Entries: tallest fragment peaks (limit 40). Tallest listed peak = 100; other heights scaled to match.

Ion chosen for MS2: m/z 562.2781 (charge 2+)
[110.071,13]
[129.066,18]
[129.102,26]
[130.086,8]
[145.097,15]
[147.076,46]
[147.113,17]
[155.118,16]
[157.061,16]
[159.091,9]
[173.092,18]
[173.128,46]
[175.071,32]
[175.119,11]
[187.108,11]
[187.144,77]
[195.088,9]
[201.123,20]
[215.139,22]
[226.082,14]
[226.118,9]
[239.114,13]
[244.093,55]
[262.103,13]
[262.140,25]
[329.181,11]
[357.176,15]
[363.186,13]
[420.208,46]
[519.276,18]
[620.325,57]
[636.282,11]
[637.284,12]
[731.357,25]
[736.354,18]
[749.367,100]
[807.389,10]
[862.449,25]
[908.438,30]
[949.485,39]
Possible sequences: {"SSSIETVGTDK": 0.99}
Elemental formula: C45H78N12O21; Monoisotopic mass: 1122.5404 Da; Mass error: +1.1 ppm; Share of listed intensity explained: 65%; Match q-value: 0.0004; Protein match: Acetylglutamate kinase arg6 (A0A0F7SRB3); Order not fixed by the main ion series: none
Fragment annotation: 129.102 is y1-H2O, 130.086 is y1-NH3, 147.076 is a2, 147.113 is y1, 157.061 is b2-H2O, 173.128 is internal-SI-CO, 175.071 is b2, 201.123 is internal-SI, 244.093 is b3-H2O, 262.103 is b3, 262.140 is y2, 357.176 is b4-H2O, 363.186 is y3, 420.208 is y4, 519.276 is y5, 620.325 is y6, 731.357 is y7-H2O, 749.367 is y7, 862.449 is y8, 949.485 is y9

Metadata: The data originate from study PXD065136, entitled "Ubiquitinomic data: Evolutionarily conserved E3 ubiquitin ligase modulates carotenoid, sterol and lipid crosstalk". The specimen is from Phaffia rhodozyma. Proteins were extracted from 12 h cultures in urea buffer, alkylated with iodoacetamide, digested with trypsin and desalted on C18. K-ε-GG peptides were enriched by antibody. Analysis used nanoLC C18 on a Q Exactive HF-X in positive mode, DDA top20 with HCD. Conditions of this sample: strain: CBS 6938; material: cells; time: 12 h culture; extract: K-ε-GG ubiquitin remnant peptide enrichment. Digestion: trypsin. Fragmentation: HCD; instrument: Q Exactive HF-X.